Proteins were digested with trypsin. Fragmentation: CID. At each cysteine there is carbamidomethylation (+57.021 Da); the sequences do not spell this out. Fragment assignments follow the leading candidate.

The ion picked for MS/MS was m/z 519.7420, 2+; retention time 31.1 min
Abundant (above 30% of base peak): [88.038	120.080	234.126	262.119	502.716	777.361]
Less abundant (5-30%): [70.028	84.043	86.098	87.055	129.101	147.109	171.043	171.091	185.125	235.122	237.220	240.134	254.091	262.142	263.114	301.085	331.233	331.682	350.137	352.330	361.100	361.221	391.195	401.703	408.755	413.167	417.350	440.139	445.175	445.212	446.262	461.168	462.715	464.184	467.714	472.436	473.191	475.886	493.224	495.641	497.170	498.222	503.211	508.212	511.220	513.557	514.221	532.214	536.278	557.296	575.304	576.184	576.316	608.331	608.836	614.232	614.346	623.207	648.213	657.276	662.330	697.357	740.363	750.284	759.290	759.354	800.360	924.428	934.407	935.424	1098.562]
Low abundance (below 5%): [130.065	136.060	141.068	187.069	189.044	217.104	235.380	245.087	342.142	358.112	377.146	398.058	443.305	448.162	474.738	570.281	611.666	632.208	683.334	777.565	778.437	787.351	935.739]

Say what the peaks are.
777.361 (y7+); 120.080 (F immonium); 88.038 (D immonium); 234.126 (a2+); 262.119 (b2+); 87.055 (a1+); 462.715 (y8++); 86.098 (L/I immonium); 129.101 (y1-H2O+); 464.184 (b4+); 662.330 (y6+); 924.428 (y8+); 575.304 (y5+); 331.233 (y3+); 557.296 (y5-H2O+); 576.184 (b5-NH3+); 446.262 (y4+); 350.137 (int FDS); 759.354 (y7-H2O+); 511.220 (precursor-NH3++); 377.146 (b3+)

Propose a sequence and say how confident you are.
NFDSEDIAK
P(correct): 99%

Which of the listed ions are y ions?
y3, y4, y5, y6, y7 and y8.

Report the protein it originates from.
Phosphonate ABC transporter ATP-binding protein (phnC2, I3R6I6), residues 117 to 125.

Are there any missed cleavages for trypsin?
There are none.